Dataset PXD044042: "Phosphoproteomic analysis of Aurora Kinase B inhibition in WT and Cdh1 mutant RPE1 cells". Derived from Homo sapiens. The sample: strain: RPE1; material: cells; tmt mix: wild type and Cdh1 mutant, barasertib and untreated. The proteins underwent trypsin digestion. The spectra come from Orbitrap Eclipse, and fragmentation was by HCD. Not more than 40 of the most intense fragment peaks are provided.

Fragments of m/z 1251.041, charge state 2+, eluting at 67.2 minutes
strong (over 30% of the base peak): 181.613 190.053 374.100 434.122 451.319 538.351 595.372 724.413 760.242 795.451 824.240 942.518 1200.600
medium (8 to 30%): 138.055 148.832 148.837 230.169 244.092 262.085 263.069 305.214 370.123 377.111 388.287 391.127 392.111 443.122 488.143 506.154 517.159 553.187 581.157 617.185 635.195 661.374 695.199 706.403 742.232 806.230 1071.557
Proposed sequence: (ac)-M(ox)EDM(ox)NEYSNIEEFAEGSK(tmtpro)
Conf.: 0.99
Modified residues: acetylation on the N-terminus, oxidation on M1, oxidation on M4 and a TMTpro tag on K18; Molecular formula: C98[13C]7H158N22[15N]2O42S2; Explained intensity: 81%; Bonds covered: 13 of 17; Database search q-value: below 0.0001; Precursor neutral mass: 2500.067 Da; Order taken from the database: E2-D3, Y7-I10
Matched peaks:
- y3+, 595.37
- b1+, 190.05
- y5+, 795.45
- y1+, 451.32
- b6+, 824.24
- y4+, 724.41
- int EDM(ox)-H2O, 374.10
- b6-CH4SO+, 760.24
- y8+, 1200.60
- y6+, 942.52
- y2+, 538.35
- b3+, 434.12
- y7+, 1071.56
- int EDM(ox), 392.11
- tag ion, 305.21
- int M(ox)N, 262.09
- int EDM(ox)N, 506.15
- b4+, 581.16
- int M(ox)NE, 391.13
- int NE, 244.09
- y4-H2O+, 706.40
- int DM(ox)N, 377.11
- b3-CH4SO+, 370.12
- b6-H2O+, 806.23
- b4-CH4SO+, 517.16
- int DM(ox), 263.07
- b5+, 695.20